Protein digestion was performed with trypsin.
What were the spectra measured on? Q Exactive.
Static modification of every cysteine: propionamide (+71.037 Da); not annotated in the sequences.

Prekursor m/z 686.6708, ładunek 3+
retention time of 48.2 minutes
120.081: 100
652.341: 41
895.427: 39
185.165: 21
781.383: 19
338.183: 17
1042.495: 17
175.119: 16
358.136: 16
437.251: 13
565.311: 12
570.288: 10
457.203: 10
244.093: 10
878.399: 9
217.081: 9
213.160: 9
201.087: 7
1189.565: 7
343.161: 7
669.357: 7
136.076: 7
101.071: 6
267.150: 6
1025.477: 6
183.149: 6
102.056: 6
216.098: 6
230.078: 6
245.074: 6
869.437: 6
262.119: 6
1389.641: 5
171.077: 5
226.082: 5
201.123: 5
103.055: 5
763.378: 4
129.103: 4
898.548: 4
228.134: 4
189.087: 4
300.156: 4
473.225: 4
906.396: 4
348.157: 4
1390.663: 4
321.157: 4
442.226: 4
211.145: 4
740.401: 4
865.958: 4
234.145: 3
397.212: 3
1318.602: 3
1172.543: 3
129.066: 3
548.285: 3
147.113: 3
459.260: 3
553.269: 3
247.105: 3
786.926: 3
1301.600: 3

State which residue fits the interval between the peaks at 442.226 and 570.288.
For a gap of 128.062, the match is glutamine (Q), with residue mass 128.059.

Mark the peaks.
mz,ion
175.119,y1
338.183,y2
437.251,y3
565.311,y4
652.341,y5
781.383,y6
895.427,y7
1042.495,y8
1189.565,y9
1318.602,y10
1389.641,y11
213.160,b2
442.226,b4
570.288,b5
669.357,b6
740.401,b7
869.437,b8
321.157,y2-17
548.285,y4-17
763.378,y6-18
878.399,y7-17
1025.477,y8-17
1172.543,y9-17
185.165,a2
189.087,int ES-28
201.087,int AE
216.098,int SQ
217.081,int ES
228.134,int IN
230.078,int ND
244.093,int DQ
262.119,int FN
300.156,int VAE
343.161,int IND
348.157,int AEF
358.136,int NDQ
457.203,int NDQV
101.071,imm. Q
102.056,imm. E
120.081,imm. F
136.076,imm. Y

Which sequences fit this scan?
#1 VINDQVAEFFNESQVYR (0.99)

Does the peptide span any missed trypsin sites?
None were missed.